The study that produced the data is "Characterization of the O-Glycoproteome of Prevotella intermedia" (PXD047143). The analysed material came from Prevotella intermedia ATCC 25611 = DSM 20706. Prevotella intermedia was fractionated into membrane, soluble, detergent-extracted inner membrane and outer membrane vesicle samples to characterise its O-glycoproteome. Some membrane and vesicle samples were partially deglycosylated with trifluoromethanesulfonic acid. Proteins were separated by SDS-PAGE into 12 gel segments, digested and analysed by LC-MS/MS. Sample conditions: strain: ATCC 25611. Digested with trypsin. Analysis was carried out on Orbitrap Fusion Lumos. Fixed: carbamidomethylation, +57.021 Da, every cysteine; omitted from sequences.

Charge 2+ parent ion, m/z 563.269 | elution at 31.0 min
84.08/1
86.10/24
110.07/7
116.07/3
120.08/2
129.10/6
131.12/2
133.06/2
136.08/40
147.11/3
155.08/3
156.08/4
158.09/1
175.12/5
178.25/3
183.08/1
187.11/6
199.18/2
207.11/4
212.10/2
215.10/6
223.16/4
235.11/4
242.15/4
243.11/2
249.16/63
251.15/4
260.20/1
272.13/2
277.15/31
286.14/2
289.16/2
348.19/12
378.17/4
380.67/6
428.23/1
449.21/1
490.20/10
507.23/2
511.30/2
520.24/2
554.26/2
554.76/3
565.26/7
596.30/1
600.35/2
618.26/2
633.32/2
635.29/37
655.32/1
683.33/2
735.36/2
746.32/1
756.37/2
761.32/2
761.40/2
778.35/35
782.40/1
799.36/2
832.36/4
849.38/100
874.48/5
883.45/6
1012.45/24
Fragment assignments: {"y1": 175.12, "y2": 289.16, "y3": 507.23, "y6": 778.35, "y7": 849.38, "y8": 1012.45, "b2": 277.15, "b3": 348.19, "y1-NH3": 158.09, "y2-NH3": 272.13, "y3-NH3": 490.20, "y6-NH3": 761.32, "y6-H2O 2+": 380.67, "y7-NH3": 832.36, "a2": 249.16, "parent-NH3 2+": 554.76, "internal YA-CO": 207.11, "internal YA": 235.11, "L/I immonium": 86.10, "Y immonium": 136.08}
Top candidate: LYAEAAW[+31.9898]NR
Posterior probability: 90%
Competing matches: -
Modified residues: dioxidation on W7
Elemental formula: C50H72N14O16
Intensity explained: 70%
Observed mass: 1124.523 Da